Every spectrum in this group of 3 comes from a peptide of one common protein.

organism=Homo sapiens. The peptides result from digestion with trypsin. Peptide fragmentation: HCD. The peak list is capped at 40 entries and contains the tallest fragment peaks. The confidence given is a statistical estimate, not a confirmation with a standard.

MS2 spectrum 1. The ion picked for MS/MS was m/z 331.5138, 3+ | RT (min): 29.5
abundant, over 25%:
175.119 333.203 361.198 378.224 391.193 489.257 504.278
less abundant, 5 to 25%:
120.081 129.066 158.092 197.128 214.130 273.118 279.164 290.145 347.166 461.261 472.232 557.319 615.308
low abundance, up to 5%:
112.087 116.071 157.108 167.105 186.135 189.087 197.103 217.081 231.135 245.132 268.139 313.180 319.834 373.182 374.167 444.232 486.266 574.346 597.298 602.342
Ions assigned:
* 175.119 = y1
* 290.145 = y2
* 391.193 = y3
* 504.278 = y4
* 214.130 = b2
* 361.198 = b3
* 489.257 = b4
* 245.132 = b4++
* 602.342 = b5
* 157.108 = y1-H2O
* 158.092 = y1-NH3
* 273.118 = y2-NH3
* 373.182 = y3-H2O
* 374.167 = y3-NH3
* 486.266 = y4-H2O
* 615.308 = y5-NH3
* 197.103 = b2-NH3
* 472.232 = b4-NH3
* 186.135 = a2
* 333.203 = a3
* 461.261 = a4
* 574.346 = a5
* 189.087 = internal TD-CO
* 217.081 = internal TD
* 112.087 = imm(R-NH3)
* 120.081 = imm(F)
Possible identities:
- RGFQITDR (high)

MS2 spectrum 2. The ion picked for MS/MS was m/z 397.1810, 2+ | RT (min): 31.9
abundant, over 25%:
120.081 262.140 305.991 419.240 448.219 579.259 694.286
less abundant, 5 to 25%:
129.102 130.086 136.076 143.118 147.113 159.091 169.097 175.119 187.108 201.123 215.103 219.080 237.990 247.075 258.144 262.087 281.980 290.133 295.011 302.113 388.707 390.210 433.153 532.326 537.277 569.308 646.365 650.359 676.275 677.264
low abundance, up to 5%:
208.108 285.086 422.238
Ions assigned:
* 147.113 = y1
* 262.140 = y2
* 448.219 = y3
* 579.259 = y4
* 290.133 = y4++
* 694.286 = y5
* 215.103 = b2
* 129.102 = y1-H2O
* 130.086 = y1-NH3
* 676.275 = y5-H2O
* 677.264 = y5-NH3
* 187.108 = a2
* 219.080 = internal DM-CO
* 247.075 = internal DM
* 302.113 = internal WD
* 433.153 = internal DMW
* 159.091 = imm(W)
Possible identities:
- VDMWDK (high)

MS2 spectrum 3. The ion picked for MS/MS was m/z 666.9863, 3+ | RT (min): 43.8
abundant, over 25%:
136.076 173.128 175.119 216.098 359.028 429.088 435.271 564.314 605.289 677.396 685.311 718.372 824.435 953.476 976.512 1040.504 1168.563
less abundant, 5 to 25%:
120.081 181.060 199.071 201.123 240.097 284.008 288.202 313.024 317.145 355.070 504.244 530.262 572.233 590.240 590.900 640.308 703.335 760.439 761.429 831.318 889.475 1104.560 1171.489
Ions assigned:
* 175.119 = y1
* 288.202 = y2
* 435.271 = y3
* 564.314 = y4
* 677.396 = y5
* 824.435 = y6
* 953.476 = y7
* 1040.504 = y8
* 1168.563 = y9
* 216.098 = b2
* 317.145 = b3
* 590.240 = b6
* 760.439 = y6-CH4SO
* 889.475 = y7-CH4SO
* 976.512 = y8-CH4SO
* 1104.560 = y9-CH4SO
* 640.308 = y10-NH3++
* 199.071 = b2-NH3
* 572.233 = b6-H2O
* 685.311 = b7-H2O
* 173.128 = internal SI-CO
* 201.123 = internal SI
* 120.081 = imm(F)
Possible identities:
- SQTEGSIQQSEM(ox)LEFLR (high)

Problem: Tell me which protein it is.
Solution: Melanoma-associated antigen E2 (MAGEE2, Q8TD90).

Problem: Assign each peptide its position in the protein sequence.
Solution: SQTEGSIQQSEMLEFLR (103-119), RGFQITDR (160-167), VDMWDK (206-211).

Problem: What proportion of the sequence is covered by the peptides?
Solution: A total of 31 of 523 residues (6%).